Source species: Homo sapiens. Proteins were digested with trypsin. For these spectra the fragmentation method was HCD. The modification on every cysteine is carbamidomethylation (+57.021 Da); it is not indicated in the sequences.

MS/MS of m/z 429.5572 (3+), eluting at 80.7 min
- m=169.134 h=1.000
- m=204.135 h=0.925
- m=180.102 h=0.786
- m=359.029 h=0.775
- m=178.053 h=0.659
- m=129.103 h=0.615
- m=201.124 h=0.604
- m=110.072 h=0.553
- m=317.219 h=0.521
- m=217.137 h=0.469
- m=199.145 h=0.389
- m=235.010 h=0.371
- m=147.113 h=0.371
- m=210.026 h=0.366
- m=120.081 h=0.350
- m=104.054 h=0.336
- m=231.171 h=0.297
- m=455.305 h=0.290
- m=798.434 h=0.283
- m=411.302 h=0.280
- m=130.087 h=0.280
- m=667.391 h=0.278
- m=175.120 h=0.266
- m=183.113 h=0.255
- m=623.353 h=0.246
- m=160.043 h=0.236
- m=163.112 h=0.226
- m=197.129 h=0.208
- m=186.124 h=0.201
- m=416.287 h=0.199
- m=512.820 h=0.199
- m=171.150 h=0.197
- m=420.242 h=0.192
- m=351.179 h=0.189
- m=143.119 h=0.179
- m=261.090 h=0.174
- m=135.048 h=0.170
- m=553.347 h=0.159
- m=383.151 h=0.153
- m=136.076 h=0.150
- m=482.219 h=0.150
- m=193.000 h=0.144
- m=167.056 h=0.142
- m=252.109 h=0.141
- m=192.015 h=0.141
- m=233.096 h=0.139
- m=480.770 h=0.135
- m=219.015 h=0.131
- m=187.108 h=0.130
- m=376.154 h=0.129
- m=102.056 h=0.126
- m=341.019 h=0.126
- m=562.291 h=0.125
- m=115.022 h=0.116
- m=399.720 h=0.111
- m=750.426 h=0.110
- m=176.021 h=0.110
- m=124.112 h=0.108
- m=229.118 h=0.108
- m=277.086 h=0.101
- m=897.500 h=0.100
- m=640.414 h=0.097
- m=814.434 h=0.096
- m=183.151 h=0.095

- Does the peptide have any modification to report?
  Yes. Mods: oxidation on M2.

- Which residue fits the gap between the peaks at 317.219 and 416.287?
  The two peaks differ by 99.068; this matches valine (V), residue mass 99.068.

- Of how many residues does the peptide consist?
  11 amino acid residues.

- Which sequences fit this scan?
  LM[+15.9949]EVMNHVLGK (confidence 98%)

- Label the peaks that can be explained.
  y2 at 204.135, y1-18 at 129.103, imm H at 110.072, y3 at 317.219, y1 at 147.113, imm M at 104.054, y7 at 798.434, y1-17 at 130.087, y6 at 667.391, b2-64 at 197.129, y2-18 at 186.124, y4 at 416.287, int NHV at 351.179, y5 at 553.347, int MNH at 383.151, int VMNH at 482.219, y2-17 at 187.108, int M[+15.9949]EV at 376.154, imm E at 102.056, y7^2 at 399.720, y8 at 897.500

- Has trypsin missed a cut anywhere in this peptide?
  Zero.

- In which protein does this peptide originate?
  Villin-1 (VIL1, P09327), residues 222 to 232.

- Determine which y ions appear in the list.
  y1, y2, y3, y4, y5, y6, y7 and y8.